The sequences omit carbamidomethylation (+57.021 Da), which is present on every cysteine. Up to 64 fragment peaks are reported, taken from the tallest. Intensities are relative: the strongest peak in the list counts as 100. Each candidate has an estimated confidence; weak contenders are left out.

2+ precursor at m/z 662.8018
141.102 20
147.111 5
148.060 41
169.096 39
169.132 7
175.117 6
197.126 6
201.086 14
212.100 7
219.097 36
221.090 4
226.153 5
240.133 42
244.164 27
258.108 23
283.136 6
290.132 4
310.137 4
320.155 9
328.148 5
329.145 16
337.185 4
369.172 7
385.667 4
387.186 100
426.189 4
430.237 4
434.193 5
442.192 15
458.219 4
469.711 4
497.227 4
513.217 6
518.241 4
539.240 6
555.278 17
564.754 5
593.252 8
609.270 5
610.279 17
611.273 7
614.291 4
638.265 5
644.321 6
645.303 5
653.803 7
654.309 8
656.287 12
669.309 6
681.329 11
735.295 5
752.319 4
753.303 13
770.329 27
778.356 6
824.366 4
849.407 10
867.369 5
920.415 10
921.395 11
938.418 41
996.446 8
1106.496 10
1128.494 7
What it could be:
1. AGEAPTENPAPAAE (prob. 99%)
Formula: C55H85N15O23 | Mass error: -3.9 ppm | Intensity explained: 71% | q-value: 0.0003 | Neutral mass: 1323.589 Da | Order taken from the database: A1-E3, P5-E7
Peak labels:
ion	m/z
int AP-CO	141.10
y1	148.06
int AP	169.10
y2-H2O	201.09
int NP	212.10
y2	219.10
int APA	240.13
b3	258.11
int NPA	283.14
y3	290.13
int PTE-H2O	310.14
int PTE	328.15
b4	329.15
int PAPA	337.19
y4-H2O	369.17
y4	387.19
int PTEN	442.19
y5	458.22
int PTENP	539.24
y6	555.28
int PTENPA	610.28
precursor-H2O²⁺	653.80
precursor-H2O²⁺+i	654.31
b7	656.29
b8-H2O	752.32
b8-NH3	753.30
b8	770.33
b10-H2O	920.42
b10-NH3	921.40
b10	938.42

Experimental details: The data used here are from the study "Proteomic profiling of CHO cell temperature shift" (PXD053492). Sample organism: Cricetulus griseus. Sample details: strain: CHO-K1 (monoclonal antibody producing); material: cells; medium: SFM-II; treatment: temperature shift to 31 °C. The peptides result from digestion with trypsin. Instrument: Orbitrap Eclipse; fragmentation: HCD.